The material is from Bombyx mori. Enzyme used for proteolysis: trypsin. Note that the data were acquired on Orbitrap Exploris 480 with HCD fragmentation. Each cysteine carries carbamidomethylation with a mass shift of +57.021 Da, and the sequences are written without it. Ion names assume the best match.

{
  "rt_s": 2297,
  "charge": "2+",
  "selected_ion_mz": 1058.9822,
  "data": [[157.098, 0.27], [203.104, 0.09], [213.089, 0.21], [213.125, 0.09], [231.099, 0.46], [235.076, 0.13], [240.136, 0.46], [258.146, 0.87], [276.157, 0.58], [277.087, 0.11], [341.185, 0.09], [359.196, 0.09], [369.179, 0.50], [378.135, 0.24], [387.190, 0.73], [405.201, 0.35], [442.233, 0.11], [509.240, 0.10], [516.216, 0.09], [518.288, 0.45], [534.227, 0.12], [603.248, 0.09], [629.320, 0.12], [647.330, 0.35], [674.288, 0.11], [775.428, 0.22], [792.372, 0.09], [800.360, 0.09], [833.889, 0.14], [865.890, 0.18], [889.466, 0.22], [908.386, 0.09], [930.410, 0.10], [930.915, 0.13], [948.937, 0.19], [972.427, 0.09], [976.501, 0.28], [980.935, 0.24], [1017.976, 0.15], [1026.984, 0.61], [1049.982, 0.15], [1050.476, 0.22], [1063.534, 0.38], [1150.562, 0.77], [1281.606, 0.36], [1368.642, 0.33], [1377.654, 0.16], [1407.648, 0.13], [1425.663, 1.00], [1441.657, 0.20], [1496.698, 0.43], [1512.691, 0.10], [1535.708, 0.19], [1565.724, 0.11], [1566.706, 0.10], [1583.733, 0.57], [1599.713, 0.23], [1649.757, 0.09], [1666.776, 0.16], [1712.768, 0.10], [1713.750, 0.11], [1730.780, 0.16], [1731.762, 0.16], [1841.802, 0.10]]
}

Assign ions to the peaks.
276.157 [y2]; 405.201 [y3]; 518.288 [y4]; 647.330 [y5]; 775.428 [y6]; 889.466 [y7]; 976.501 [y8]; 1063.534 [y9]; 1150.562 [y10]; 1281.606 [y11]; 1368.642 [y12]; 1425.663 [y13]; 1496.698 [y14]; 1583.733 [y15]; 792.372 [y15++]; 1730.780 [y16]; 865.890 [y16++]; 930.410 [y17++]; 980.935 [y18++]; 157.098 [b2]; 258.146 [b3]; 387.190 [b4]; 534.227 [b5]; 1712.768 [b17]; 1841.802 [b18]; 629.320 [y5-H2O]; 1407.648 [y13-H2O]; 1565.724 [y15-H2O]; 1566.706 [y15-NH3]; 1666.776 [y16-CH4SO]; 1713.750 [y16-NH3]; 833.889 [y16-CH4SO++]; 948.937 [y18-CH4SO++]; 972.427 [y18-NH3++]; 240.136 [b3-H2O]; 369.179 [b4-H2O]; 516.216 [b5-H2O]; 603.248 [b6-H2O]; 674.288 [b7-H2O]; 359.196 [a4]; 1026.984 [p-CH4SO++]; 1049.982 [p-H2O++]; 1050.476 [p-NH3++]; 203.104 [internal TE-CO]; 213.089 [internal TE-H2O]; 231.099 [internal TE]; 235.076 [internal M(+15.99)S]; 277.087 [internal EM(+15.99)]; 378.135 [internal TEM(+15.99)]; 930.915 [y17++ isotope]

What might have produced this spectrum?
- GVTEM(+15.99)SAGSMSSSNKELEEK, probability 99%

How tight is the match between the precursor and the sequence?
The calculated m/z equals 1058.9723; accordingly, the error equals +9.4 ppm.

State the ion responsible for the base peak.
For m/z 1425.663, the assignment is y13: the last 13 residues (GSMSSSNKELEEK), charge 1+.

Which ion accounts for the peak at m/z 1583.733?
Ion y15 is the peak at m/z 1583.733: the last 15 residues (SAGSMSSSNKELEEK), charge 1+.

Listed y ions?
y2, y3, y4, y5, y6, y7, y8, y9, y10, y11, y12, y13, y14, y15, y16, y17 and y18.